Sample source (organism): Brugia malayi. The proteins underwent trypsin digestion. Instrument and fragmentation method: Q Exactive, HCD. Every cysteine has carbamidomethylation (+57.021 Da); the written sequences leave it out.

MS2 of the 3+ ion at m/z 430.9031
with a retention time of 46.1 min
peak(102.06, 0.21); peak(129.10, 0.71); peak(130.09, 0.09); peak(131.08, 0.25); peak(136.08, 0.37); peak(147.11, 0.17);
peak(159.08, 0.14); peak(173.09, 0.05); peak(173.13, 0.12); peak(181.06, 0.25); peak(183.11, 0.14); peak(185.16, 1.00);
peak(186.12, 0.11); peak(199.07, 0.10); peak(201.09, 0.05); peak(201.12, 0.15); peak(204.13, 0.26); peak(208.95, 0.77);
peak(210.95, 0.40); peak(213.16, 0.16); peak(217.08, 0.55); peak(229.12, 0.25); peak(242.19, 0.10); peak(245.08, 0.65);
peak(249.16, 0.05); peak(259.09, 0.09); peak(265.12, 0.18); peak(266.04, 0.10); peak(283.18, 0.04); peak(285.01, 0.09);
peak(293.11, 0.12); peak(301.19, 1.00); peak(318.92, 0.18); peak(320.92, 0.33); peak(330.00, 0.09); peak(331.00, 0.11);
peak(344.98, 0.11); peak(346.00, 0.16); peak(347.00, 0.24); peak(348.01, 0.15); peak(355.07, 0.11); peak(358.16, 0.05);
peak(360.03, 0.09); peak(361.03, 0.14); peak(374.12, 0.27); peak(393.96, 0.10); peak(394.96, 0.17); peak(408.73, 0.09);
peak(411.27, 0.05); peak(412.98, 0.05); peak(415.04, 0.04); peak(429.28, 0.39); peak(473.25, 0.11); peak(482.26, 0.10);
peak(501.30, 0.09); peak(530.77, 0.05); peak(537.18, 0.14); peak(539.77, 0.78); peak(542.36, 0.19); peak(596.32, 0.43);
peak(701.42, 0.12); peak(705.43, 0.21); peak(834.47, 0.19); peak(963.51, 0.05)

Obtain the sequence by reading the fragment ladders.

Precursor: m/z 430.9031; charge: 3+; neutral mass: 1289.687 Da.

y ions, from the C-terminus, starting at water plus a proton (19.018):
y1 147.11: +128.09 = K
y2 204.13: +57.02 = G
y3 301.19: +97.06 = P
y4 429.28: +128.09 = K
y5 542.36: +113.08 = L/I
y6 705.43: +163.07 = Y
y7 834.47: +129.04 = E
y8 963.51: +129.04 = E
Difference between MH+ and the last y ion: 327.18 = a gap of unknown composition

Result: {327.18}EEYLKPGK, incomplete where a mass is shown. Read L as L or I.

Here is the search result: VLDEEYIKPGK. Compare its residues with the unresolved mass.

327.18 Da is VLD, whose residues add up to 327.179.
Calculated mass 1289.687 Da; observed 1289.687 Da.

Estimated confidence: 99%
Explained peaks:
y1	147.11
y2	204.13
y3	301.19
y4	429.28
y5	542.36
y6	705.43
y7	834.47
y8	963.51
y8 2+	482.26
y9 2+	539.77
y10 2+	596.32
b2	213.16
y1-H2O	129.10
y1-NH3	130.09
y2-H2O	186.12
y3-H2O	283.18
y4-H2O	411.27
y7-H2O 2+	408.73
y8-H2O 2+	473.25
y9-H2O 2+	530.77
a2	185.16
internal-LDE	358.16
internal-DEE	374.12
internal-DEEY	537.18
imm. E	102.06
imm. Y	136.08